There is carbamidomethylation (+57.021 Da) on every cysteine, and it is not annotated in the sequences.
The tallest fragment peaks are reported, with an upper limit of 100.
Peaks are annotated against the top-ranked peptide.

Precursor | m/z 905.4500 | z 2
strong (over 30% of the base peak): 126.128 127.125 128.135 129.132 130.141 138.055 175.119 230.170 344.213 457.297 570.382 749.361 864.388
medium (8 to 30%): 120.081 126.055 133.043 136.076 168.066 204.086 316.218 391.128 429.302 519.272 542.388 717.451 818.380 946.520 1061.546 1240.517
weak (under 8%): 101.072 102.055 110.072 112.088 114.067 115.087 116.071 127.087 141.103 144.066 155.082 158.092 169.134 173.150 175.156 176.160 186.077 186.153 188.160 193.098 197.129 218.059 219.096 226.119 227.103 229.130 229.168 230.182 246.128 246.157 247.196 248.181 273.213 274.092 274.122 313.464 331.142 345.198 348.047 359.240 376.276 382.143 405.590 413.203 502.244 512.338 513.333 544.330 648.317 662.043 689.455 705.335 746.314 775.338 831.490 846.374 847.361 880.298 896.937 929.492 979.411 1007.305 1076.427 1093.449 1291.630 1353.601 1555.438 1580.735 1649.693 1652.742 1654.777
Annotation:
* 175.119 = y1
* 246.157 = y2
* 359.240 = y3
* 519.272 = y4
* 648.317 = y5
* 749.361 = y6
* 864.388 = y7
* 979.411 = y8
* 1093.449 = y9
* 1240.517 = y10
* 1353.601 = y11
* 1580.735 = y13
* 1061.546 = b9
* 1291.630 = b11
* 818.380 = b14++
* 158.092 = y1-NH3
* 229.130 = y2-NH3
* 502.244 = y4-NH3
* 846.374 = y7-H2O
* 847.361 = y7-NH3
* 1076.427 = y9-NH3
* 896.937 = p-NH3++
* 391.128 = internal-TEC
* 102.055 = E immonium
* 112.088 = R-NH3 immonium
* 120.081 = F immonium
* 133.043 = C(cam) immonium
Match: TKNLLFNDN[+0.9840]TECLAR (90%)
PTMs: deamidation on N9 | Elemental formula: C76H124N22O27S | Calculated mass: 1808.8727 Da | Precursor error: +7.0 ppm | Protein: Lactotransferrin (LTF, P02788) | Location: 657-671 | Species: Homo sapiens | Measured neutral mass: 1808.885 Da | Order not shown by the fragments: T1-K2, N3-L4

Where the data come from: Taxonomy: Homo sapiens. Recorded for this sample: material: induced sputum supernatant. The experiment used HCD for fragmentation.